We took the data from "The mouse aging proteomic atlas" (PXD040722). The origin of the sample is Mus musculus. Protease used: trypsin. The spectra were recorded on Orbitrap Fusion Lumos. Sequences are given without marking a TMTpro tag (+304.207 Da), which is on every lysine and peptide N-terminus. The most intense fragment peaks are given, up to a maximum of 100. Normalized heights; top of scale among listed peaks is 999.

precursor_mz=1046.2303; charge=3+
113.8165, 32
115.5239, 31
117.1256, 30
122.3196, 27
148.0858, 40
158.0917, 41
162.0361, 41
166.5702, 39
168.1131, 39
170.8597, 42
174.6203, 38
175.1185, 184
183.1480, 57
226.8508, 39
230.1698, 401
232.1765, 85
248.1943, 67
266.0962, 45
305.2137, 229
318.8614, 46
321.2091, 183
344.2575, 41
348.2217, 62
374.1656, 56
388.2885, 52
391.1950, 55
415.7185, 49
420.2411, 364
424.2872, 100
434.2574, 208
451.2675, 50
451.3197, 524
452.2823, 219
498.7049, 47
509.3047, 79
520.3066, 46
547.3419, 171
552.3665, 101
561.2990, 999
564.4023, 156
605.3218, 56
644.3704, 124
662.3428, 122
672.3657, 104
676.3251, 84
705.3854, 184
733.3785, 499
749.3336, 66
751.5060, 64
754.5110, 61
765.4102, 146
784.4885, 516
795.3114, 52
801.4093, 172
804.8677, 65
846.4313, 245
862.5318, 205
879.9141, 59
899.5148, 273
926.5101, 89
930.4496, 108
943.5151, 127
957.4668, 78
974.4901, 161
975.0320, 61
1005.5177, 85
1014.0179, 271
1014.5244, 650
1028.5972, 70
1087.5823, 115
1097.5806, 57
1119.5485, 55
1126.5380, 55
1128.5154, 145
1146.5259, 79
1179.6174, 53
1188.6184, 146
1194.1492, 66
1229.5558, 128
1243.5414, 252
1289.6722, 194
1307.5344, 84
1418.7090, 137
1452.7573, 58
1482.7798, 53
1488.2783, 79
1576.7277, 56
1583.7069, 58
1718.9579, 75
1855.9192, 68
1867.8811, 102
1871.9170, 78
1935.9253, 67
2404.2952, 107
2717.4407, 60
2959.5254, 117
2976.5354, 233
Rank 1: DQGGAPLAGTNKETTIQGLDGLSER
Match confidence: firm, 99%
Also possible: -
Mods: only the fixed ones
Protein's organism: Mus musculus
Neutral mass: 3135.669 Da
Order taken from the database: Q2-G3, P6-L7, A8-K12, G18-L19, G21-L22, S23-E24
Marked peaks: 175.12 -> y1; 391.20 -> y3; 561.30 -> y5; 676.33 -> y6; 846.43 -> y8; 974.49 -> y9; 1087.58 -> y10; 1188.62 -> y11; 1289.67 -> y12; 1418.71 -> y13; 1097.58 -> y18 2+; 2404.30 -> y20; 2717.44 -> y24; 420.24 -> b1; 605.32 -> b3; 662.34 -> b4; 733.38 -> b5; 943.52 -> b7; 1718.96 -> b12; 975.03 -> b14 2+; 158.09 -> y1-NH3; 374.17 -> y3-NH3; 957.47 -> y9-NH3; 1194.15 -> y20-NH3 2+; 520.31 -> a2; 705.39 -> a5; 305.21 -> intact tag